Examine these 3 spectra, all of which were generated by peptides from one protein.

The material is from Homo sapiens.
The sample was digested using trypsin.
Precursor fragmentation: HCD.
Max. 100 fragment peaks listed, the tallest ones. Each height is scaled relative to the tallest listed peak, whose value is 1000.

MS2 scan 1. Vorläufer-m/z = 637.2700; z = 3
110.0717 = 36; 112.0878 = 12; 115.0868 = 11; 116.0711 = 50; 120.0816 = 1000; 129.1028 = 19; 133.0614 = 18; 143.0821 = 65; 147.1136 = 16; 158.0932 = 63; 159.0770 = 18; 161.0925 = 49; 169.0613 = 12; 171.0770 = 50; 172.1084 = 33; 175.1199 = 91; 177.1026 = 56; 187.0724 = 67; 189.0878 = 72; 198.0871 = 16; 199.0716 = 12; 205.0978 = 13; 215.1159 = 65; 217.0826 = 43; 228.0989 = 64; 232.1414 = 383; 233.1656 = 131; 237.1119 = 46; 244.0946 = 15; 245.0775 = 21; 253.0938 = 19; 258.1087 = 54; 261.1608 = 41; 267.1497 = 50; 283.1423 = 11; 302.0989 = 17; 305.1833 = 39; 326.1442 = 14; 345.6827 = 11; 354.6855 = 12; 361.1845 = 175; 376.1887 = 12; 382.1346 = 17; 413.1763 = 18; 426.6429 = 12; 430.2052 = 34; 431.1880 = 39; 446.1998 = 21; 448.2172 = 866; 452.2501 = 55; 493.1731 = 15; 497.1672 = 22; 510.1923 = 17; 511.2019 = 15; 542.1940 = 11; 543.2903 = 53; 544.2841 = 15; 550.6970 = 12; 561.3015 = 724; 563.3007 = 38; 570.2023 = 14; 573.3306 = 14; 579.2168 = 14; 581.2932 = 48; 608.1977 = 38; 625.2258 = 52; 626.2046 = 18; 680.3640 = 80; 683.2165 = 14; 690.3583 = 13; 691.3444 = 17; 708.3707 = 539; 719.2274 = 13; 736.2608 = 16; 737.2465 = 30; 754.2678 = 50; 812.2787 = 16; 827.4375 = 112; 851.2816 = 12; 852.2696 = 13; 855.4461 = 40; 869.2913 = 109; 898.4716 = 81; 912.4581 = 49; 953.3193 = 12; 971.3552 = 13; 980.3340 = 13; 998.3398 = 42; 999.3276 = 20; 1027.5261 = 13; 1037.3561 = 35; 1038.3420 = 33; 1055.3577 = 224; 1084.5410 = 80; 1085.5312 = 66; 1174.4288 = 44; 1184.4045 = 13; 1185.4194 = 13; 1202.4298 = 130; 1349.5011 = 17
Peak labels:
- immonium H, 110.0717
- immonium R-NH3, 112.0878
- immonium F, 120.0816
- y1-NH3, 158.0932
- int(EG-CO), 159.0770
- int(EG-H2O), 169.0613
- y1, 175.1199
- int(GF-CO), 177.1026
- int(EG), 187.0724
- int(SE-CO), 189.0878
- int(SE-H2O), 199.0716
- int(GF), 205.0978
- y2-NH3, 215.1159
- int(SE), 217.0826
- y2, 232.1414
- int(FL-CO), 233.1656
- b2, 244.0946
- int(DE), 245.0775
- int(HD), 253.0938
- int(QE), 258.1087
- int(FL), 261.1608
- int(DEG), 302.0989
- y6-H2O^2, 345.6827
- y6^2, 354.6855
- y3, 361.1845
- int(EHD), 382.1346
- b7-NH3^2, 426.6429
- y4-H2O, 430.2052
- y4-NH3, 431.1880
- y4, 448.2172
- b4-NH3, 493.1731
- int(HDED), 497.1672
- b4, 510.1923
- y5-H2O, 543.2903
- y5, 561.3015
- b5-NH3, 608.1977
- b5, 625.2258
- y6-H2O, 690.3583
- y6-NH3, 691.3444
- y6, 708.3707
- b6-H2O, 736.2608
- b6-NH3, 737.2465
- b6, 754.2678
- b7-H2O, 851.2816
- b7-NH3, 852.2696
- y7, 855.4461
- b7, 869.2913
- y8, 912.4581
- b8-H2O, 980.3340
- b8, 998.3398
- b9-H2O, 1037.3561
- b9-NH3, 1038.3420
- b9, 1055.3577
- a10, 1174.4288
- b10-H2O, 1184.4045
- b10, 1202.4298
- b11, 1349.5011
Matches:
1) DQEHDEDEGFFLSEGR (0.98)

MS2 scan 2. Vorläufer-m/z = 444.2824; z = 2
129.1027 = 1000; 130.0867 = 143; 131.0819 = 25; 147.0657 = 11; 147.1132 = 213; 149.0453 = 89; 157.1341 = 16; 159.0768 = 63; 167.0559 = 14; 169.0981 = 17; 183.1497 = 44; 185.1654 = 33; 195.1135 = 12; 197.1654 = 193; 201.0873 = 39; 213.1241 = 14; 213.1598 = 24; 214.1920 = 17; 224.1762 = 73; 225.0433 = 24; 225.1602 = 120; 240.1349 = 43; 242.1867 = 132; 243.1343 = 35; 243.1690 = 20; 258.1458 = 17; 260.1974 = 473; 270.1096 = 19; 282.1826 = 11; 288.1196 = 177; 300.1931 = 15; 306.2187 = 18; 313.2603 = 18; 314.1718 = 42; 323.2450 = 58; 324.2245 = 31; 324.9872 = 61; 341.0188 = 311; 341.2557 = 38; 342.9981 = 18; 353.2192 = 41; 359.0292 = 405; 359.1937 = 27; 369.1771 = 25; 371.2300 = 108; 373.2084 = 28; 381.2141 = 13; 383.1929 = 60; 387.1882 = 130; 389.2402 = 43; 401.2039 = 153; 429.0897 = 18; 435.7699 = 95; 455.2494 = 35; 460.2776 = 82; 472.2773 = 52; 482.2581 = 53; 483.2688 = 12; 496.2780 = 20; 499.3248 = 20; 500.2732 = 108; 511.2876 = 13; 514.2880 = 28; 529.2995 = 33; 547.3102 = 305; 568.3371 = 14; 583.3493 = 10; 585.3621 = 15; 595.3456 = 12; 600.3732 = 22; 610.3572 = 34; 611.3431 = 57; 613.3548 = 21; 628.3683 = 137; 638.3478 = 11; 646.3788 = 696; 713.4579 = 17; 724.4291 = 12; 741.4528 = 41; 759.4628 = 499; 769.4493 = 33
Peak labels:
- y1-H2O, 129.1027
- y1-NH3, 130.0867
- int(SA-CO), 131.0819
- y1, 147.1132
- int(SA), 159.0768
- int(LV-CO), 185.1654
- int(AE), 201.0873
- int(LV), 213.1598
- a2, 214.1920
- b2-H2O, 224.1762
- b2-NH3, 225.1602
- int(VSA-H2O), 240.1349
- b2, 242.1867
- int(EL), 243.1343
- y2-NH3, 243.1690
- int(VSA), 258.1458
- y2, 260.1974
- int(SAE-H2O), 270.1096
- int(LVS-H2O), 282.1826
- int(SAE), 288.1196
- int(LVS), 300.1931
- a3, 313.2603
- int(AEL), 314.1718
- b3-H2O, 323.2450
- b3, 341.2557
- b7^2, 371.2300
- int(VSAE), 387.1882
- y3, 389.2402
- int(SAEL), 401.2039
- prec-NH3^2, 435.7699
- y4, 460.2776
- b5, 499.3248
- y5-H2O, 529.2995
- y5, 547.3102
- a6, 600.3732
- b6-H2O, 610.3572
- b6-NH3, 611.3431
- b6, 628.3683
- y6, 646.3788
- a7, 713.4579
- b7-NH3, 724.4291
- b7, 741.4528
- y7, 759.4628
Matches:
1) KLVSAELK (0.99)

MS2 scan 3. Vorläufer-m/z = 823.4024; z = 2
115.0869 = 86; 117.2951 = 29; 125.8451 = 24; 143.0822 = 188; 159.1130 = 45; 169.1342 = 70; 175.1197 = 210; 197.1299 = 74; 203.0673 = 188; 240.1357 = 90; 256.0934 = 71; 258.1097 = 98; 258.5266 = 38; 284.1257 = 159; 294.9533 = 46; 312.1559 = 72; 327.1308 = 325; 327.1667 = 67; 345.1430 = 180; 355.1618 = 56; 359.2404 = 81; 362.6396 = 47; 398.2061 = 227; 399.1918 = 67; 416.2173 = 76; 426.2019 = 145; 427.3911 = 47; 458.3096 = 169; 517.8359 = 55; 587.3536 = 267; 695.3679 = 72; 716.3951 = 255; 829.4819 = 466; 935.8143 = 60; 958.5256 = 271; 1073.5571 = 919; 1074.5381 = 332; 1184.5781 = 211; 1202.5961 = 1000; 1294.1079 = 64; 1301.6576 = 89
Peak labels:
- a2, 115.0869
- b2, 143.0822
- y1, 175.1197
- int(DS), 203.0673
- b3, 258.1097
- b4-H2O, 327.1308
- b4, 345.1430
- y3, 359.2404
- b5-H2O, 426.2019
- y4, 458.3096
- y5, 587.3536
- y6, 716.3951
- y7, 829.4819
- y8, 958.5256
- y9, 1073.5571
- y10-H2O, 1184.5781
- y10, 1202.5961
- y11, 1301.6576
Matches:
1) AADSVEDEIEEVALR (0.99)

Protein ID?
Lebercilin (LCA5, Q86VQ0).

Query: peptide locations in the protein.
KLVSAELK (224-231), DQEHDEDEGFFLSEGR (648-663), AADSVEDEIEEVALR (683-697).

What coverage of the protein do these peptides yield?
39 of 697 residues, which is 6%.